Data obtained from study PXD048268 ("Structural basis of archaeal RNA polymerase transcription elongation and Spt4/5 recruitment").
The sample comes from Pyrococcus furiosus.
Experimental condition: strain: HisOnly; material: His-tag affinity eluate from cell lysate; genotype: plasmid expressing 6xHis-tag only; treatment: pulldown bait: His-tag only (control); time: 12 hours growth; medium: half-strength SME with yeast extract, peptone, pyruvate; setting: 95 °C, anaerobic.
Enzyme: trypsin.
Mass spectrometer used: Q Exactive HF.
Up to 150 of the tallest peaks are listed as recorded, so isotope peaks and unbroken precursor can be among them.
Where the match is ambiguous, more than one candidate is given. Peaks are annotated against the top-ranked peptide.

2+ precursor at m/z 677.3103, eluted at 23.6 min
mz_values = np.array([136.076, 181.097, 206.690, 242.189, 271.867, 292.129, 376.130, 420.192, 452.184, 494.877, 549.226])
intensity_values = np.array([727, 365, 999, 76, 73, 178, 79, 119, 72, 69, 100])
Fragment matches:
136.076 immonium Y
292.129 b2
376.130 internal NNM[Oxidation]
420.192 b3
549.226 b4
Hits: {"YQQEILNNM[Oxidation]QG": "90%"}
Formula: C56H88N16O21S
Monoisotopic mass: 1352.6031 Da
Precursor error: +2.2 ppm
Explained intensity: 42%
Bonds covered: 3 of 10
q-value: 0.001
Protein match: Maltotriose-binding protein (malE, P58300)
Protein positions: 424-434
Species: Pyrococcus furiosus
Measured neutral mass: 1352.606 Da
Stretches of unproven order: Y1-Q2, I5-G11